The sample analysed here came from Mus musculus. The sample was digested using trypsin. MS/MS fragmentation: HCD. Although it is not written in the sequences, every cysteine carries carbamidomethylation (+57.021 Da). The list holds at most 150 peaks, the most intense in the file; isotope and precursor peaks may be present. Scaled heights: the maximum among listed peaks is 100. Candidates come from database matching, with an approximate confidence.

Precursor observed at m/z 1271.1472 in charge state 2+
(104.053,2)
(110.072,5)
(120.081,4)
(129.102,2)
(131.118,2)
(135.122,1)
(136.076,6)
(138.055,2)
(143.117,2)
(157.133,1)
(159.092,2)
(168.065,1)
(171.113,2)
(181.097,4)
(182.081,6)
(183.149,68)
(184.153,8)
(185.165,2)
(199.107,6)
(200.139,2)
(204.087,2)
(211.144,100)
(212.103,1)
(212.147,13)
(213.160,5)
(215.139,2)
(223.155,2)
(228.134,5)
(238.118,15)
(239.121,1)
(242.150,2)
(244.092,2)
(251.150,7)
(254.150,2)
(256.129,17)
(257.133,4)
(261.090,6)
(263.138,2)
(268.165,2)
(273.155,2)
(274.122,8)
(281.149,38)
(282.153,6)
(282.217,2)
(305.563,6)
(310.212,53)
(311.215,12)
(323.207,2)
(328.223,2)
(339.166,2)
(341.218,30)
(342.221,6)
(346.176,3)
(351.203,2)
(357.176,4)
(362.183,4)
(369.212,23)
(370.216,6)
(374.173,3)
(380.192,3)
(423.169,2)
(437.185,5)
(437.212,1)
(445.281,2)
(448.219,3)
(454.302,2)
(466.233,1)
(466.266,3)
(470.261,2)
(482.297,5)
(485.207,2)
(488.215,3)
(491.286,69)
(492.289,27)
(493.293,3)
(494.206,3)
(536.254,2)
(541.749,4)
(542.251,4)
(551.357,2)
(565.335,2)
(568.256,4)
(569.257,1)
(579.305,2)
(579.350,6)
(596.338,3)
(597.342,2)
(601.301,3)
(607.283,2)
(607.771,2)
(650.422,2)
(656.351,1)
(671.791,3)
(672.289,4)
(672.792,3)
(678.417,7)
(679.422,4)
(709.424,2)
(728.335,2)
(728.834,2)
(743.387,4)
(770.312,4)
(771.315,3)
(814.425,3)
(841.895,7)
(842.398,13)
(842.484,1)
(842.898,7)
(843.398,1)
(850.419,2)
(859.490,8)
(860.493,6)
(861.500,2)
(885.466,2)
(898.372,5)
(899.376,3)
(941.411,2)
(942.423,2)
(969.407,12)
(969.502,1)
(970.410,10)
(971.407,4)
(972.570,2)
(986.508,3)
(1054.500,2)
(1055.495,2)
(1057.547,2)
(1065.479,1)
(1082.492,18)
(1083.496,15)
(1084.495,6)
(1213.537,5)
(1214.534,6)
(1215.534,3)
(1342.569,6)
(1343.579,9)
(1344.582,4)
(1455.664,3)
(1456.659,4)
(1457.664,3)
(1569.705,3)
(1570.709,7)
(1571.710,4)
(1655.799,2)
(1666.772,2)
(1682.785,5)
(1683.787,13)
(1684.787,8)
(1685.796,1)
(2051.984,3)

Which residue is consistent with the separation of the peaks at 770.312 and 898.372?
A residue mass of 128.059, that of glutamine (Q), matches the observed gap of 128.060.

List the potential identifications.
1) HLEGMSDQAIMELNLPTGIPIVY, 90%

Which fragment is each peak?
182.081 is y1; 281.149 is y2; 491.286 is y4; 859.490 is y8; 972.570 is y9; 251.150 is b2; 380.192 is b3; 437.212 is b4; 568.256 is b5; 770.312 is b7; 898.372 is b8; 969.407 is b9; 1082.492 is b10; 1213.537 is b11; 1342.569 is b12; 671.791 is b12++; 1455.664 is b13; 728.335 is b13++; 1569.705 is b14; 1682.785 is b15; 841.895 is b15++; 263.138 is y2-H2O; 362.183 is b3-H2O; 223.155 is a2; 941.411 is a9; 1054.500 is a10; 238.118 is internal-PTG-H2O; 256.129 is internal-PTG; 268.165 is internal-GIP; 310.212 is internal-PIV; 339.166 is internal-ELN-H2O; 341.218 is internal-LNL; 357.176 is internal-ELN; 369.212 is internal-LPTG; 374.173 is internal-IME; 466.266 is internal-PTGIP; 470.261 is internal-ELNL; 488.215 is internal-MELN; 579.350 is internal-PTGIPI; 104.053 is imm(M); 110.072 is imm(H); 136.076 is imm(Y); 239.121 is internal-PTG-H2O iso1; 257.133 is internal-PTG iso1; 282.153 is y2 iso1; 311.215 is internal-PIV iso1; 342.221 is internal-LNL iso1; 370.216 is internal-LPTG iso1; 492.289 is y4 iso1; 493.293 is y4 iso2; 569.257 is b5 iso1; 672.289 is b12++ iso1; 672.792 is b12++ iso2; 728.834 is b13++ iso1; 771.315 is b7 iso1; 842.398 is b15++ iso1; 842.898 is b15++ iso2; 843.398 is b15++ iso3; 860.493 is y8 iso1; 861.500 is y8 iso2; 899.376 is b8 iso1; 970.410 is b9 iso1; 971.407 is b9 iso2; 1055.495 is a10 iso1; 1083.496 is b10 iso1; 1084.495 is b10 iso2; 1214.534 is b11 iso1; 1215.534 is b11 iso2; 1343.579 is b12 iso1; 1344.582 is b12 iso2; 1456.659 is b13 iso1; 1457.664 is b13 iso2